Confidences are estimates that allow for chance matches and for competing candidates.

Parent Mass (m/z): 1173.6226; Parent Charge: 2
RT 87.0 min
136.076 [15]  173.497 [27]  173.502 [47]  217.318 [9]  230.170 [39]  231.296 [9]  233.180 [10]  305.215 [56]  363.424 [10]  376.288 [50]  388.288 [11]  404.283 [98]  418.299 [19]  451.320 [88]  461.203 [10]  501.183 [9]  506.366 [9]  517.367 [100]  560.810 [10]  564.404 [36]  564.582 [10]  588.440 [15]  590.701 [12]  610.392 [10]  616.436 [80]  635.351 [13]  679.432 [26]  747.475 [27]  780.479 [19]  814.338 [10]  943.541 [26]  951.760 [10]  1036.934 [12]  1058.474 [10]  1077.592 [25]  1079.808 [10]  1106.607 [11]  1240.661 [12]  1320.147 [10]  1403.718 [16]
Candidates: {"(tmtpro)-VLVMTNDYYYTDIK(tmtpro)": "90%"}
Modified residues: a TMTpro tag on the N-terminus and a TMTpro tag on K14
Elemental formula: C96[13C]14H170N18[15N]4O31S
Calculated mass: 2345.2474 Da
Mass error: -7.1 ppm
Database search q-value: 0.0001
From protein: Voltage-dependent calcium channel subunit alpha-2/delta-3 (Cacna2d3, Q8CFG5)
Residues: 591-604
Species: Rattus norvegicus
Stretches of unproven order: T5-D7
Peaks accounted for:
136.076 [15](Y immonium)  173.497 [27](unknown)  173.502 [47](unknown)  217.318 [9](unknown)  230.170 [39](unknown)  231.296 [9](unknown)  233.180 [10](unknown)  305.215 [56](intact tag)  363.424 [10](unknown)  376.288 [50](a1)  388.288 [11](unknown)  404.283 [98](b1)  418.299 [19](unknown)  451.320 [88](y1)  461.203 [10](unknown)  501.183 [9](unknown)  506.366 [9](unknown)  517.367 [100](b2)  560.810 [10](unknown)  564.404 [36](y2)  564.582 [10](unknown)  588.440 [15](a3)  590.701 [12](unknown)  610.392 [10](unknown)  616.436 [80](b3)  635.351 [13](unknown)  679.432 [26](y3)  747.475 [27](b4)  780.479 [19](y4)  814.338 [10](unknown)  943.541 [26](y5)  951.760 [10](unknown)  1036.934 [12](unknown)  1058.474 [10](unknown)  1077.592 [25](b7)  1079.808 [10](unknown)  1106.607 [11](y6)  1240.661 [12](b8)  1320.147 [10](unknown)  1403.718 [16](b9)

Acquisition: Organism of origin: Rattus norvegicus. The sample: material: whole brain. Digestion protease: trypsin. Which instrument and fragmentation? Orbitrap Fusion and HCD.